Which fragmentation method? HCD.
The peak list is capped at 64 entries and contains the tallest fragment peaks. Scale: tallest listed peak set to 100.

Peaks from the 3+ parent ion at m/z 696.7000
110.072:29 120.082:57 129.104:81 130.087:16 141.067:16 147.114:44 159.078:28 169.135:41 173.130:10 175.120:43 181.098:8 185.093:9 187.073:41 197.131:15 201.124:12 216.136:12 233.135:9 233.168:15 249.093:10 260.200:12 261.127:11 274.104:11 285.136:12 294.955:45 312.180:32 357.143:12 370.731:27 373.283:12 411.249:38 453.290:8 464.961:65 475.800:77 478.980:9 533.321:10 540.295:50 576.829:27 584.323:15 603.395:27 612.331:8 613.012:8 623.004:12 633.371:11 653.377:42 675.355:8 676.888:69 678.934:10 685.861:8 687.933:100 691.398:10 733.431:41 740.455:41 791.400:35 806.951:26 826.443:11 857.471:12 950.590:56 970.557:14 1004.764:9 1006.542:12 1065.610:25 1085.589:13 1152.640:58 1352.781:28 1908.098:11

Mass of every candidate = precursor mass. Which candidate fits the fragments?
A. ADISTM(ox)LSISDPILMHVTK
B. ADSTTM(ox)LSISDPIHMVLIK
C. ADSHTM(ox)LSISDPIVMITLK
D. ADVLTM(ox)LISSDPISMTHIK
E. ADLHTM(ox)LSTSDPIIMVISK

Selected: B, ADSTTM(ox)LSISDPIHMVLIK.

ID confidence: firm, 99%
Assignments: 129.104 (y1-H2O+), 475.800 (y8++), 676.888 (y12++), 1152.640 (y10+), 950.590 (y8+), 147.114 (y1+), 740.455 (y6+), 187.073 (b2+), 733.431 (y13++), 110.072 (Imm-H), 1352.781 (y12+), 159.078 (a2+), 370.731 (y6++), 603.395 (y5+), 576.829 (y10++), 806.951 (y14++), 1065.610 (y9+), 130.087 (y1-NH3+), 857.471 (y15++), 373.283 (y3+), 357.143 (b4-H2O+), 201.124 (int LS), 260.200 (y2+), 274.104 (b3+), 633.371 (y11++), 261.127 (int M(ox)L), 173.130 (int LS-CO), 249.093 (int TM(ox)), 533.321 (y9++), 691.398 (int PIHMVL), 233.135 (int M(ox)L-CO)